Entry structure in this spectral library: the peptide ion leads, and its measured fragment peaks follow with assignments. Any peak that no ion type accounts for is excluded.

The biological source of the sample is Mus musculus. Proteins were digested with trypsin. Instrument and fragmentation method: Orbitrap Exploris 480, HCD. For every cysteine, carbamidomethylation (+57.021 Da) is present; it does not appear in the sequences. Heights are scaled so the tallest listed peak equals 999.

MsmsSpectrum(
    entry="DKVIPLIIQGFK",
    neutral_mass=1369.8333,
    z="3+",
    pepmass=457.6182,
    m_z=[120.081,129.102,130.086,147.113,244.131,294.181,299.172,310.212,325.186,343.200,351.202,412.255,461.249,462.236,479.260,553.335,592.345,666.418,688.409,705.429,779.505],
    rel=[465,843,306,608,124,254,196,140,133,184,530,146,262,483,453,559,999,560,141,477,152],
    ann=["imm. F","y1-H2O","y1-NH3","y1","b2","y2","internal-IQG","internal-VIP","b3-H2O","b3","y3","internal-IIQG","y4-H2O","y4-NH3","y4","b5","y5","b6","y6-NH3","y6","b7"]
)
Confidence: fairly confident, 95%

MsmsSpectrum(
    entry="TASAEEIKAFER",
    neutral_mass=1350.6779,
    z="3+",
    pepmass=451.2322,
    m_z=[120.081,131.081,141.066,145.097,158.093,159.076,173.092,175.119,201.086,242.114,242.186,259.091,270.108,288.119,304.162,325.684,330.128,417.160,437.742,446.749,511.268,522.266,546.784,581.298,590.304,625.824,650.362,763.445,874.482,892.490,1003.515,1021.527,1092.566],
    rel=[49,303,41,999,55,279,322,528,107,42,46,139,56,157,40,52,84,140,88,34,130,503,144,42,223,35,597,323,37,265,37,145,39],
    ann=["imm. F","internal-AS-CO","internal-AS-H2O","a2","y1-NH3","internal-AS","b2","y1","internal-AE","b3-H2O","internal-IK","internal-EE","internal-SAE-H2O","internal-SAE","y2","y5²⁺","internal-AEE","internal-SAEE","y7-H2O²⁺","y7²⁺","y8²⁺","y4","y9²⁺","y10-H2O²⁺","y10²⁺","y11²⁺","y5","y6","y7-H2O","y7","y8-H2O","y8","y9"]
)
Confidence: confident, 99%

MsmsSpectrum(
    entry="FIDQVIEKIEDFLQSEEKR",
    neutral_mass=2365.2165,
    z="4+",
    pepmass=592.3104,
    m_z=[120.081,175.118,233.165,261.160,303.210,343.159,432.257,500.274,561.301,648.330,697.357,730.881,731.377,758.377,759.357,761.396,776.387,825.919,882.460,889.476,932.002,1036.543,1280.610],
    rel=[999,204,383,92,86,99,42,69,52,235,47,64,339,51,50,73,233,55,73,68,53,57,62],
    ann=["imm. F","y1","a2","b2","y2","internal-DQV","y3","internal-EKIE","y4","y5","y11²⁺","b12-NH3²⁺","b18³⁺","y6-H2O","y6-NH3","y12²⁺","y6","y13²⁺","y14²⁺","y7","y15²⁺","y8","y10"]
)
Confidence: confident, 99%

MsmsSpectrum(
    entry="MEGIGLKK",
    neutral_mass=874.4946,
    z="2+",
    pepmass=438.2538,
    m_z=[129.102,130.086,147.113,233.094,257.197,261.090,275.208,318.111,445.315,488.226,615.418,726.452,744.465],
    rel=[999,129,179,327,46,116,124,72,145,53,339,70,207],
    ann=["y1-H2O","y1-NH3","y1","a2","y2-H2O","b2","y2","b3","y4","b5","y6","y7-H2O","y7"]
)
Confidence: confident, 99%